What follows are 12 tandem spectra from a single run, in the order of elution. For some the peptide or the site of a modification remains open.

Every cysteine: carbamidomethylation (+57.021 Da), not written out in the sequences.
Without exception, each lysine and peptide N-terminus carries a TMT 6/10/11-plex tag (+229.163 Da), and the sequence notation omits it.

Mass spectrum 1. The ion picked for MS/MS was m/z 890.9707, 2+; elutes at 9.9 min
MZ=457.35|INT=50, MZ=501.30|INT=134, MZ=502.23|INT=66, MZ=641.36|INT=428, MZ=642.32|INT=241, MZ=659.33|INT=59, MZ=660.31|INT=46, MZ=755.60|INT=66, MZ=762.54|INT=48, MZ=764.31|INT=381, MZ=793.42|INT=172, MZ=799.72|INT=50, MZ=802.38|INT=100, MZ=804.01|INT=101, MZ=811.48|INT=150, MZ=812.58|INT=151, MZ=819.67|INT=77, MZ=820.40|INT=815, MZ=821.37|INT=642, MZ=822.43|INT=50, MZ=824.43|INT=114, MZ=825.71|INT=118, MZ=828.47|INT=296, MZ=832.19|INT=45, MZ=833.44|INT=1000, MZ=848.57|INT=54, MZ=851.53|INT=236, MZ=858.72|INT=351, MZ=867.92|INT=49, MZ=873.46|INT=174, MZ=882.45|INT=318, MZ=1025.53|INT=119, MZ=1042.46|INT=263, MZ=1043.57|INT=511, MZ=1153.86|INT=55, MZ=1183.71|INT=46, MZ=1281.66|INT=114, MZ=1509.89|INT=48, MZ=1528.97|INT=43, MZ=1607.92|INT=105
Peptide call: VQTT(ph)PSKPGGDR
ID confidence: uncertain, 45%
Lower-ranked matches: VQTTPS(ph)KPGGDR - outside chance, 35%; VQT(ph)TPSKPGGDR - outside chance, 5%
Localization is not certain.
Observed mass: 1779.927 Da
What each peak is, taking the likeliest candidate:
mz,ion
641.36,b4-98
858.72,y6
882.45,precursor-18^2+
1042.46,y8
501.30,y5
1025.53,y8-17
825.71,b6-98
804.01,b11^2+
819.67,b5-17
457.35,b2

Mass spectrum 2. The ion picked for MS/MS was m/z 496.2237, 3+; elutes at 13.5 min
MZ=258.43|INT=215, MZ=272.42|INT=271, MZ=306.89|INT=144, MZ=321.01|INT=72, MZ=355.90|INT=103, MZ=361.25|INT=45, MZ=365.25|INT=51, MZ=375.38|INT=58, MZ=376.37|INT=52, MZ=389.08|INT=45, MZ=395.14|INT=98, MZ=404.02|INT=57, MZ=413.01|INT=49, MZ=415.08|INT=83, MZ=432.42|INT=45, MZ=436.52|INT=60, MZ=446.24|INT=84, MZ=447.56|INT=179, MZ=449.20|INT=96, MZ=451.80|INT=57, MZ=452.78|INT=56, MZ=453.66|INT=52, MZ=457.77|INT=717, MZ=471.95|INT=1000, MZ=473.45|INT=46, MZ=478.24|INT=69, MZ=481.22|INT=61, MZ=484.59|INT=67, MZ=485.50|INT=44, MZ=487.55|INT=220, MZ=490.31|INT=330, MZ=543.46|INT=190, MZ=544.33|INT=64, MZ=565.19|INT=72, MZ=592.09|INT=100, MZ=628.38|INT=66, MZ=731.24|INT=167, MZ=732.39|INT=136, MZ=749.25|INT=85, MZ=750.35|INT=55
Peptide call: M(ox)S(ph)PPPSGFGER
ID confidence: secure, 98%
Formula: C58[13C]4H97N15[15N]O22PS
Backbone bonds with an ion: 5 of 10
Observed mass: 1485.649 Da
What each peak is:
mz,ion
471.95,y9^2+
543.46,b9-98^2+
731.24,y7-18
592.09,b9^2+
749.25,y7
446.24,b2-98
565.19,y5
375.38,y7^2+
361.25,y3

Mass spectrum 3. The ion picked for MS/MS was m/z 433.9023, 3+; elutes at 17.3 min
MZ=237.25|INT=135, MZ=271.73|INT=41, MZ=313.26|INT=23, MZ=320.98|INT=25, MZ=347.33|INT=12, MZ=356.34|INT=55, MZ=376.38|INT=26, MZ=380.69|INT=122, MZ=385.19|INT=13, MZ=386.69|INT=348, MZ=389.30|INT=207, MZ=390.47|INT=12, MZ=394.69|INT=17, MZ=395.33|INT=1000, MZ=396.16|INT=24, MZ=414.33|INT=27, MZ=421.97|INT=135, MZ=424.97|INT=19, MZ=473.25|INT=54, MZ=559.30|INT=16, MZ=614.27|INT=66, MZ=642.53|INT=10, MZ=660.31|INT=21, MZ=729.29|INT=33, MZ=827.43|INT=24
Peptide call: LESTS(ph)PK
ID confidence: favoured, 80%
Lower-ranked matches: IESTS(ph)PK - outside chance, 10%
These differ only by I and L, which have the same mass.
Observed mass: 1298.685 Da
What each peak is, taking the likeliest candidate:
mz,ion
237.25,y2^2+
473.25,y2
271.73,y3-98^2+
729.29,b5-98
376.38,y1
827.43,b5
660.31,b4
559.30,b3

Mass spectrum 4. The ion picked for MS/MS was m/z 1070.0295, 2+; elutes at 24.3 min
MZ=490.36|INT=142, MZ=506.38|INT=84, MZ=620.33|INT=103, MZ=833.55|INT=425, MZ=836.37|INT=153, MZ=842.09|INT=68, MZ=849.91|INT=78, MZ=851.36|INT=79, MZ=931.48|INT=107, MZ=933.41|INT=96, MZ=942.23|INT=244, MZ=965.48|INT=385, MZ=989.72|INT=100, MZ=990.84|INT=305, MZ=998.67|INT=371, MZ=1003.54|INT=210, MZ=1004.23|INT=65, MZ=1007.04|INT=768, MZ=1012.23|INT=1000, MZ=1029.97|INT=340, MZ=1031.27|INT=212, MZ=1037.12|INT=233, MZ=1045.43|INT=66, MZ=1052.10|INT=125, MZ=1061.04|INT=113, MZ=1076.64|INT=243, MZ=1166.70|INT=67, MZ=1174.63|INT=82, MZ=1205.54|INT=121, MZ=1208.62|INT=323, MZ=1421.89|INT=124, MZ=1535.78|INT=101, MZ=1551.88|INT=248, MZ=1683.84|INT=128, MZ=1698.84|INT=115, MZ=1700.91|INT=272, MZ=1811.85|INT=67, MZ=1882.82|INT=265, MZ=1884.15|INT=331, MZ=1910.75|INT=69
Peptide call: LYNSEESRPYT(ph)NK
ID confidence: secure, 99%
Formula: C85[13C]8H146N21[15N]2O32P
Backbone bonds with an ion: 6 of 12
Observed mass: 2138.044 Da
What each peak is:
mz,ion
833.55,b12-98^2+ or y5-98
965.48,b6
1208.62,b8
1551.88,b11-98
1076.64,y7-98
836.37,b5
490.36,y2
1205.54,y8-98
1698.84,y12-98
1061.04,precursor-18^2+
931.48,y5
620.33,b3
1535.78,y11-98
989.72,y6-98
506.38,b2
1174.63,y7
849.91,y12-98^2+

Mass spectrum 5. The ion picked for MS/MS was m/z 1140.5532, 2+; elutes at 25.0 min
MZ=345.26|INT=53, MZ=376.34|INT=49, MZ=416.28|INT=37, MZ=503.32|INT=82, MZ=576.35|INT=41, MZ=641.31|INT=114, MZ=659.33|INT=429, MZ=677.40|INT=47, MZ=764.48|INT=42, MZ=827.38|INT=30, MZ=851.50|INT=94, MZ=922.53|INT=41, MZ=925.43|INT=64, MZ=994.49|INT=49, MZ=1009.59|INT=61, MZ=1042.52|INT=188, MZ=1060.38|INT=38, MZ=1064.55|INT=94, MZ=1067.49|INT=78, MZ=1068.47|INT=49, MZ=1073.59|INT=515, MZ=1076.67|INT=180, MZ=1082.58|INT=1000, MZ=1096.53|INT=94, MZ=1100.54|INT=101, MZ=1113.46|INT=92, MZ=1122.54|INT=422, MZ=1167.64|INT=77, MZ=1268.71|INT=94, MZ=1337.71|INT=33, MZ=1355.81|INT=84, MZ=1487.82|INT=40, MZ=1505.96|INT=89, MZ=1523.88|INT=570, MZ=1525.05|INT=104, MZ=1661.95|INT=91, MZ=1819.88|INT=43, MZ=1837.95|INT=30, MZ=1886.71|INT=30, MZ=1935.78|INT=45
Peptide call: DASSS(ph)PASTASSASSTSLK
ID confidence: favoured, 80%
Lower-ranked matches: DASS(ph)SPASTASSASSTSLK - outside chance, 15%
Localization is not certain.
Observed mass: 2279.092 Da
What each peak is, taking the likeliest candidate:
mz,ion
1523.88,y14
659.33,b5-98
1525.05,y14 iso1
1096.53,y9
1268.71,y11
851.50,y6
1113.46,b9
1505.96,y14-18
1355.81,y12
503.32,b3
1167.64,y10
925.43,b7
1009.59,y8
345.26,b1
994.49,b8-18
376.34,y1
677.40,y4
1935.78,y18
764.48,y5
576.35,y3
922.53,y7
416.28,b2
1337.71,y12-18
827.38,b7-98
1837.95,y18-98
1886.71,b18-18

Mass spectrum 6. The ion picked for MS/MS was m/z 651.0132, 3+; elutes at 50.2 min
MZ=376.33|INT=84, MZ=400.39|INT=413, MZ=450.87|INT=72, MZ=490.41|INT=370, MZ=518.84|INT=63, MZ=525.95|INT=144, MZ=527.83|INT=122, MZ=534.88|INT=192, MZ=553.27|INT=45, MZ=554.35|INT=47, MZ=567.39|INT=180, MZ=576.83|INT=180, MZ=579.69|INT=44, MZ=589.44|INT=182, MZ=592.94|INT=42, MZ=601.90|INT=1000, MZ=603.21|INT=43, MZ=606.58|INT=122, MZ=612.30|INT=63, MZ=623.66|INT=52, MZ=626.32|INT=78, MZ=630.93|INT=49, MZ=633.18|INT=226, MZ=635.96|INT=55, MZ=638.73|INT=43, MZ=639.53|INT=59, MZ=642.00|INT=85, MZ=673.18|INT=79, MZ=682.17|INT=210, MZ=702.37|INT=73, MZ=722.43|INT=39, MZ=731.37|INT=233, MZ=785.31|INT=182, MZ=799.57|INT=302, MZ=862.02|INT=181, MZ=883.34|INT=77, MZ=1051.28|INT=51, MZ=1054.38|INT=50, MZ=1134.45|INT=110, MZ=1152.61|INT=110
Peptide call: DQTAS(ph)APATPLVNK
ID confidence: favoured, 65%
Lower-ranked matches: DQT(ph)ASAPATPLVNK - outside chance, 35%
Localization is not certain.
Observed mass: 1950.018 Da
What each peak is, taking the likeliest candidate:
mz,ion
400.39,y5^2+
490.41,y2
799.57,y5
731.37,b12^2+
633.18,b11-98^2+
682.17,b11^2+
534.88,y8^2+
589.44,y3
527.83,b9-98^2+
1134.45,b9-18
1152.61,b9
376.33,y1
883.34,b6
702.37,y4
450.87,y6^2+
722.43,b12-18^2+

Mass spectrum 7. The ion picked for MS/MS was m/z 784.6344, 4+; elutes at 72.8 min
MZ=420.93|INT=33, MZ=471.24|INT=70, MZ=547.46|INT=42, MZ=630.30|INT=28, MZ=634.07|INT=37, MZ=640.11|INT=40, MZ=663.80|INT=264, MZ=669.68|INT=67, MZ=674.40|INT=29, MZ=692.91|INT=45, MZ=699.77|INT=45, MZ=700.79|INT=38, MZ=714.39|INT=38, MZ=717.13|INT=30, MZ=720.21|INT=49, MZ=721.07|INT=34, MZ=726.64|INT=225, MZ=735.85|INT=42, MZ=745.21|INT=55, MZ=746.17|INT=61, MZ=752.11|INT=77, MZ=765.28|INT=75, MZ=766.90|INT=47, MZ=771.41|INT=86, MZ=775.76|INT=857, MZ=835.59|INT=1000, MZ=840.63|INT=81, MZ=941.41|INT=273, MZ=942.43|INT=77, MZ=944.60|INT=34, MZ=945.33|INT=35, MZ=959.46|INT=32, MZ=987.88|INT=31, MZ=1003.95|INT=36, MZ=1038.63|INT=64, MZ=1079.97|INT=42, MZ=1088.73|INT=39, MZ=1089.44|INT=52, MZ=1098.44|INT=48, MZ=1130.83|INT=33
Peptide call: MAPTPIPTRS(ph)PSDSSTASTPVAEQIER
ID confidence: outside chance, 30%
Lower-ranked matches: MAPTPIPTRSPSDSS(ph)TASTPVAEQIER - outside chance, 15%; MAPTPIPTRSPSDS(ph)STASTPVAEQIER - outside chance, 10%; MAPTPIPTRSPSDSSTAST(ph)PVAEQIER - outside chance, 10%; none of these - outside chance, 35%
Localization is not certain.
Observed mass: 3134.508 Da
What each peak is, taking the likeliest candidate:
mz,ion
941.41,y8
771.41,y22-98^3+
840.63,b6
942.43,y8 iso1
1003.95,b17^2+
674.40,y5
630.30,b4

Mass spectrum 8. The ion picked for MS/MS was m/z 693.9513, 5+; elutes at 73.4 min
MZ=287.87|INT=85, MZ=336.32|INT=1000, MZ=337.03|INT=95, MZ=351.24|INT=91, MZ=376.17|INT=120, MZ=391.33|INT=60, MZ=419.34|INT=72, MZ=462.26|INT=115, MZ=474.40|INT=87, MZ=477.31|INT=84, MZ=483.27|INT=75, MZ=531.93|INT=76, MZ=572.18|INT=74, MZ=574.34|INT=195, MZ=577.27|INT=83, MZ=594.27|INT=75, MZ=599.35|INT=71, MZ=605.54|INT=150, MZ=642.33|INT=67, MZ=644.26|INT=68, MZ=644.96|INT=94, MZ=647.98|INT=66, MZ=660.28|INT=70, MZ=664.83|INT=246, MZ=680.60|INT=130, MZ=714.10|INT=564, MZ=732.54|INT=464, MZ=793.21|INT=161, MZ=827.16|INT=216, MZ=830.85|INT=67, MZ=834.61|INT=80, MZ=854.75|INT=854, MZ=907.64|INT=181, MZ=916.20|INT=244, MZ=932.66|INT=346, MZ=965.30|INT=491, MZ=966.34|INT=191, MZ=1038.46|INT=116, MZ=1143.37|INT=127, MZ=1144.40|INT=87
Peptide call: YGGSVGSQPPPVAPEPGPVPSS(ph)PSQEPPTK
ID confidence: favoured, 65%
Lower-ranked matches: YGGSVGSQPPPVAPEPGPVPS(ph)SPSQEPPTK - outside chance, 15%; YGGSVGSQPPPVAPEPGPVPSSPS(ph)QEPPTK - outside chance, 10%
Localization is not certain.
Observed mass: 3464.720 Da
What each peak is, taking the likeliest candidate:
mz,ion
336.32,y4^2+
714.10,b13^2+
965.30,b8
732.54,y11^2+
827.16,b15^2+
574.34,y3
966.34,b8 iso1
907.64,y15^2+
376.17,y1
287.87,y3^2+
477.31,y2
531.93,b9^2+
594.27,b4
483.27,b8^2+
419.34,b7^2+

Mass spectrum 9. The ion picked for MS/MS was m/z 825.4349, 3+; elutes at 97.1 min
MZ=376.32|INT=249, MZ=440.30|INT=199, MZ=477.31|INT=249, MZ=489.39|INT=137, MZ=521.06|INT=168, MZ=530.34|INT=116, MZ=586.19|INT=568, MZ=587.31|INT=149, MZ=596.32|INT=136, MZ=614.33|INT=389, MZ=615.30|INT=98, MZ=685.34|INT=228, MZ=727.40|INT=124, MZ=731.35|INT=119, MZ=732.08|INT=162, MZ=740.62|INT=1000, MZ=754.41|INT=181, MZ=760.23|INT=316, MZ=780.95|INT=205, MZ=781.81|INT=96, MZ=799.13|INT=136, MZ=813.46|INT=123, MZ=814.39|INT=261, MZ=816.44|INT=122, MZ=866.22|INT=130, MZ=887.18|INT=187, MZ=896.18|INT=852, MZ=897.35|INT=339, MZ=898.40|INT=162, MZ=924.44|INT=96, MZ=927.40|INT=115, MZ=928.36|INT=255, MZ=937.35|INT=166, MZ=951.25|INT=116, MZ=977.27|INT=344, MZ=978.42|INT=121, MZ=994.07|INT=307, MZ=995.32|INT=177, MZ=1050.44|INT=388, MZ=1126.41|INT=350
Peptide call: ESAS(ph)PTIPNLDLLEAHTK
ID confidence: probable, 85%
Lower-ranked matches: ES(ph)ASPTIPNLDLLEAHTK - outside chance, 10%
Localization is not certain.
Formula: C100[13C]8H179N24[15N]2O37P
Backbone bonds with an ion: 8 of 17
Observed mass: 2473.283 Da
What each peak is, taking the likeliest candidate:
mz,ion
740.62,y11^2+
896.18,y14^2+
586.19,b4-98
614.33,y3
1050.44,b17^2+
814.39,y5
376.32,y1
477.31,y2
685.34,y4
995.32,b7
587.31,b4-98 iso1
596.32,y3-18
927.40,y6
615.30,y3 iso1

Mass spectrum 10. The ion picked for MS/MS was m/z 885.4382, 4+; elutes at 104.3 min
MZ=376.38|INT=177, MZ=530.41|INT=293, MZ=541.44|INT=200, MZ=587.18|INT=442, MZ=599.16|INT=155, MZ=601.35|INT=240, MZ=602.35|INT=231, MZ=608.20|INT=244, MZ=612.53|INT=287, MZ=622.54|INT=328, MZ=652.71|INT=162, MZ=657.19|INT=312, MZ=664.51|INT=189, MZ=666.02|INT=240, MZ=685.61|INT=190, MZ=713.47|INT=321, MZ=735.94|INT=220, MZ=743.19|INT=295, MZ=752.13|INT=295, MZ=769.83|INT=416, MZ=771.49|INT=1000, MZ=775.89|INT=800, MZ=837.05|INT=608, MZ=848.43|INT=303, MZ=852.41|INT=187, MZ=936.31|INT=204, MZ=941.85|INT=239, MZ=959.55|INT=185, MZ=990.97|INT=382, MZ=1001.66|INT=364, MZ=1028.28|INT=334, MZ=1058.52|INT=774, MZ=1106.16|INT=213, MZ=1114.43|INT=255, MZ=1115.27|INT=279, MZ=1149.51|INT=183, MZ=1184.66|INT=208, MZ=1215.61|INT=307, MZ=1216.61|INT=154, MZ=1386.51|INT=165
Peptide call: VEEPSQCLASGTAISELIIEDNNAS(ph)PQK
ID confidence: uncertain, 60%
Lower-ranked matches: none of these - uncertain, 40%
Observed mass: 3537.724 Da
What each peak is:
mz,ion
771.49,b5
1058.52,b18^2+
837.05,b14^2+
587.18,b3
990.97,y15^2+
1001.66,b17^2+
530.41,b7^2+
1114.43,b19^2+
601.35,y3
666.02,b10^2+
941.85,y15-98^2+
376.38,y1
1386.51,b24^2+

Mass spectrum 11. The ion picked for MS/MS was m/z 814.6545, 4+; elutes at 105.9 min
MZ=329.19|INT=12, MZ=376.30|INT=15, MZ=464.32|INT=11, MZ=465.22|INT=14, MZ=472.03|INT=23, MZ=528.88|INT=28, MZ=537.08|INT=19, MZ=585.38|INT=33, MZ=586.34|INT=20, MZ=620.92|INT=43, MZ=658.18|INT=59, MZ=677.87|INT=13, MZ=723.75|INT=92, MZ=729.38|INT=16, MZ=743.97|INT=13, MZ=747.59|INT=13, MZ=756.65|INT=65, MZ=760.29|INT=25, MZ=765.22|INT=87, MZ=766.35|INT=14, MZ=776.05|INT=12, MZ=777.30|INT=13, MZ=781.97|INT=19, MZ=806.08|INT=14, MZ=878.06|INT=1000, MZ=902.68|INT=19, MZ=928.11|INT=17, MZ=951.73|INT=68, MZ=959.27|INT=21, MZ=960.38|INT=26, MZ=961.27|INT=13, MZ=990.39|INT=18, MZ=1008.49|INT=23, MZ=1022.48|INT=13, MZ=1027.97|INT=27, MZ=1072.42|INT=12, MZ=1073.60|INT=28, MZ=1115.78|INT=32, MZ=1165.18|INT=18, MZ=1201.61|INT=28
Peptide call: ELPSQASGGLANPPPVNLEDS(ph)LDEDLIR
ID confidence: probable, 90%
Formula: C134[13C]4H225N35[15N]O52P
Backbone bonds with an ion: 4 of 27
Observed mass: 3254.589 Da
What each peak is:
mz,ion
951.73,y16^2+
620.92,b11^2+
585.38,b10^2+
760.29,y6
1008.49,y17^2+

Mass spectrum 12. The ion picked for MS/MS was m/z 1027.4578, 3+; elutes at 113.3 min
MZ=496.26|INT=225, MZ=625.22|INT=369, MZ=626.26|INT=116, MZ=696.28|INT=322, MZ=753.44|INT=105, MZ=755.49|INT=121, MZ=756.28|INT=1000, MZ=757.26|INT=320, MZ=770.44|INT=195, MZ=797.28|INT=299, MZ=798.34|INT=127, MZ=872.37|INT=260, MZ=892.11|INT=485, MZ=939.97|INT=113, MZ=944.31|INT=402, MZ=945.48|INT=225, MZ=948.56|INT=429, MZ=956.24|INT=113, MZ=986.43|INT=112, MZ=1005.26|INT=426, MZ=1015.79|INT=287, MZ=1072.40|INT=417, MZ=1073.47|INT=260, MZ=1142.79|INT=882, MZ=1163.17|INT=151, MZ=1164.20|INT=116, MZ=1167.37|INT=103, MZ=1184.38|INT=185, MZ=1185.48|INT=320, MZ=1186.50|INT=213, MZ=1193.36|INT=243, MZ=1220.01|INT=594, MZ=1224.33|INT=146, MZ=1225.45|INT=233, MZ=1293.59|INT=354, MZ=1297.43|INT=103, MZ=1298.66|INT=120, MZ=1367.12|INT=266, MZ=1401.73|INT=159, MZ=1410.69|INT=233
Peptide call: S(ph)PMMPENAENEGDALLQFTAEFSSR
ID confidence: secure, 99%
Formula: C125[13C]4H200N32[15N]O48PS2
Backbone bonds with an ion: 10 of 24
Observed mass: 3079.352 Da
What each peak is:
mz,ion
756.28,b4
1142.79,b18^2+
892.11,b14^2+
948.56,b15^2+
1005.26,b16^2+
1072.40,y9
944.31,y8
625.22,y5 or b3
696.28,y6
757.26,b4 iso1
1185.48,y10
797.28,y7
1073.47,y9 iso1
1193.36,b19^2+
945.48,y8 iso1
496.26,y4
1186.50,y10 iso1
770.44,b11^2+
1163.17,y21^2+
798.34,y7 iso1
1298.66,y11
1167.37,b8

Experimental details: The biological source of the sample is Homo sapiens. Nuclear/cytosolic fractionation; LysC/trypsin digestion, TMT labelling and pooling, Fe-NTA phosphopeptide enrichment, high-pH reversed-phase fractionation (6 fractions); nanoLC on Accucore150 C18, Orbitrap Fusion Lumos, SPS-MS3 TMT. Experimental condition: strain: HEK293T; material: cells; extract: phosphopeptide enrichment (Fe-NTA); fraction: 5. Digestion: trypsin. These are CID spectra acquired on Orbitrap Fusion Lumos. Expect fragment mass errors of up to 0.5 m/z.